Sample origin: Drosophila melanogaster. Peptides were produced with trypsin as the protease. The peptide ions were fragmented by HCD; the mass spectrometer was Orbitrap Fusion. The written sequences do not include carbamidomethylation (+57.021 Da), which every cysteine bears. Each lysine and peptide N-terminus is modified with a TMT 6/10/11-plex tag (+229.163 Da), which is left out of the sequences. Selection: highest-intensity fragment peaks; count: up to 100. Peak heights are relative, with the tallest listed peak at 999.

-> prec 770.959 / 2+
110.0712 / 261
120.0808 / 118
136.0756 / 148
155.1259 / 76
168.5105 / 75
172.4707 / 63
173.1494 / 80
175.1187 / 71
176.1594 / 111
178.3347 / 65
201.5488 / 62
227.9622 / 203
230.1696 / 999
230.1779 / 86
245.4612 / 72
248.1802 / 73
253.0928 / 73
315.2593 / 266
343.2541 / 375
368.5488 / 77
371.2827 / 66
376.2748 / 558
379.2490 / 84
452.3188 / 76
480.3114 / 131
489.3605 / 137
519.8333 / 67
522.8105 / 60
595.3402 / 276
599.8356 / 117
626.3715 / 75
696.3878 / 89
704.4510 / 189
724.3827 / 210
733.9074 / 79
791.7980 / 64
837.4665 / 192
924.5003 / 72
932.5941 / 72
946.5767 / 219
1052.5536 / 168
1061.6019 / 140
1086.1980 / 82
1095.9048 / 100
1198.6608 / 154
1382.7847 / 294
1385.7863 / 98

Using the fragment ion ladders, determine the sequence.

The neutral mass is 1539.903 Da for the 2+ precursor at m/z 770.959.

y ladder as read from the C-terminus, with water plus a proton (19.018) as the base:
y1 376.2748: +357.2570 = K(+229.16)
y2 489.3605: +113.0857 = L/I
y4 704.4510: +215.0905 = a gap that may be N + T, or Q + S (this step gives no order)
y6 946.5767: +242.1257 = a gap that may be E + L/I (this step gives no order)
y7 1061.6019: +115.0252 = D
y8 1198.6608: +137.0589 = H
MH+ - last y ion: 342.25 = L/I with the terminal +229.16

The b series goes from the N-terminus, and its starting value is a proton (1.007):
b1 343.2541: +342.2468 = L/I with the terminal +229.16
b2 480.3114: +137.0573 = H
b3 595.3402: +115.0288 = D
b4 724.3827: +129.0425 = E
b5 837.4665: +113.0838 = L/I
b6 924.5003: +87.0338 = S
b7 1052.5536: +128.0533 = Q
From the final b ion to the full peptide (MH+, water subtracted): 470.35 = a gap that may be K(+229.16) + L/I (this step gives no order)

Matched peptide: LHDEISQLK. Calculated mass: 1539.903 Da. The masses do not tell L from I, so that choice is not read from the ladders.

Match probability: 0.99
Peak labels: 110.0712 immonium H, 230.1696 cleaved tag, 253.0928 internal HD, 315.2593 a1, 343.2541 b1, 376.2748 y1, 452.3188 a2, 480.3114 b2, 489.3605 y2, 595.3402 b3, 599.8356 y8^2, 696.3878 a4, 704.4510 y4, 724.3827 b4, 837.4665 b5, 924.5003 b6, 946.5767 y6, 1052.5536 b7, 1061.6019 y7, 1198.6608 y8